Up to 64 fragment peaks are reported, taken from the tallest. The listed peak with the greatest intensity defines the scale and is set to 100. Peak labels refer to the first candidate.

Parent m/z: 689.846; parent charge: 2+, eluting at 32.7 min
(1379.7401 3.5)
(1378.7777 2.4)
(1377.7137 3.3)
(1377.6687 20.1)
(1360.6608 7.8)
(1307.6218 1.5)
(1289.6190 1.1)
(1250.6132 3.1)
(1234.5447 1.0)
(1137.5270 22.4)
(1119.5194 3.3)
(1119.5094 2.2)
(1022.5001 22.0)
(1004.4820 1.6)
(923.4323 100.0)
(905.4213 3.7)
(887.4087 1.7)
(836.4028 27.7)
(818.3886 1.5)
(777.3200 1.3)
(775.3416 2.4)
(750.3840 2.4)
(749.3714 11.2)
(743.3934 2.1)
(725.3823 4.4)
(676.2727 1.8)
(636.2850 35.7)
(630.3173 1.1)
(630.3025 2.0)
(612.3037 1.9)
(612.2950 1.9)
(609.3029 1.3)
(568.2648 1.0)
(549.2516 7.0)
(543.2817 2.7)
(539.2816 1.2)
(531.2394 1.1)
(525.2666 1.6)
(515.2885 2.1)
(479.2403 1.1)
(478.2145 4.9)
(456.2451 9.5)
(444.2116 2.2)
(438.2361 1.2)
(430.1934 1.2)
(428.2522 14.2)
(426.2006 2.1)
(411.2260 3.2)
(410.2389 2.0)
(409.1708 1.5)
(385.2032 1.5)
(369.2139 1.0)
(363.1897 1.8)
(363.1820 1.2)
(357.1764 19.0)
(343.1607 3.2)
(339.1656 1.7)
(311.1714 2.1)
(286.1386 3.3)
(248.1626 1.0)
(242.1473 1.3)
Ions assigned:
| m/z | ion |
|---|---|
| 248.1626 | y2 |
| 363.1897 | y3 |
| 478.2145 | y4 |
| 549.2516 | y5 |
| 636.2850 | y6 |
| 749.3714 | y7 |
| 836.4028 | y8 |
| 923.4323 | y9 |
| 1022.5001 | y10 |
| 1137.5270 | y11 |
| 1250.6132 | y12 |
| 1307.6218 | y13 |
| 242.1473 | b3 |
| 357.1764 | b4 |
| 456.2451 | b5 |
| 543.2817 | b6 |
| 630.3025 | b7 |
| 743.3934 | b8 |
| 531.2394 | y5-H2O |
| 818.3886 | y8-H2O |
| 905.4213 | y9-H2O |
| 1004.4820 | y10-H2O |
| 1119.5194 | y11-H2O |
| 1289.6190 | y13-H2O |
| 339.1656 | b4-H2O |
| 438.2361 | b5-H2O |
| 525.2666 | b6-H2O |
| 612.2950 | b7-H2O |
| 725.3823 | b8-H2O |
| 428.2522 | a5 |
| 286.1386 | int(GLN[+0.9840]) |
Sequence: AGLN[+0.9840]VSSISADDTK
Probability: 0.99
Modified residues: deamidation on N4
Molecular formula: C56H95N15O25
Intensity explained: 80%
Bonds covered: 12 of 13
Residues whose order the peaks leave open: T13-K14

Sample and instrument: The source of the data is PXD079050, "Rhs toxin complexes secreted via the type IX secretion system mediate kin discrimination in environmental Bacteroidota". The sample analysed here came from Chryseobacterium nematophagum. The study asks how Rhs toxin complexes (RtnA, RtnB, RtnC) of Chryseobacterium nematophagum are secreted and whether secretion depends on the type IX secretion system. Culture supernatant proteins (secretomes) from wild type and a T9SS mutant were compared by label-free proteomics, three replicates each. Conditions of this sample: material: culture supernatant (secreted proteins); time: overnight culture; extract: TCA precipitation. Digest: trypsin. Data were collected on timsTOF HT.